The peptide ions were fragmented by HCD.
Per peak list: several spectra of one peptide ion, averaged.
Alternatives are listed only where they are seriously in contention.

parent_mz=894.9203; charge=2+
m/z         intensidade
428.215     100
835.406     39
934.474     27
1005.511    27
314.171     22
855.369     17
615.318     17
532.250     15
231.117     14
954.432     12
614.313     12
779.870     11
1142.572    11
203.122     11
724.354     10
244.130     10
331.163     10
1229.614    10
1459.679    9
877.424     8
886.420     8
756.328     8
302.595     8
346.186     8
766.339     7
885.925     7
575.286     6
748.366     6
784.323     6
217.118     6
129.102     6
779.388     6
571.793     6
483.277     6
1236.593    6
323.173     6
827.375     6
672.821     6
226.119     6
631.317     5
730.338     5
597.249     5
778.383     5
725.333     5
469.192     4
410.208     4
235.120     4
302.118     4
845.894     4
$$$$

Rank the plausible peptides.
{"VMVDDSHAVGFVGENGR": 0.99}

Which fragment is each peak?
835.406,y8
934.474,y9
1005.511,y10
855.369,b8
615.318,y12^2+
532.250,y5
231.117,b2
954.432,b9
779.870,y15^2+
1142.572,y11
203.122,a2
1229.614,y12
1459.679,y14
886.420,parent-NH3^2+
756.328,a7
346.186,y3
766.339,b7-H2O
885.925,parent-H2O^2+
784.323,b7
571.793,y11^2+
827.375,a8
672.821,y13^2+
631.317,y6
730.338,y14^2+
778.383,y7

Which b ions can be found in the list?
b2, b7, b8 and b9.

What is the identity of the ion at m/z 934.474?
m/z: 934.474 | Ion: y9 | Description: the last 9 residues (VGFVGENGR), charge 1+

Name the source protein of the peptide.
2-amino-3-ketobutyrate coenzyme A ligase (kbl, P0AB77), residues 207 to 223.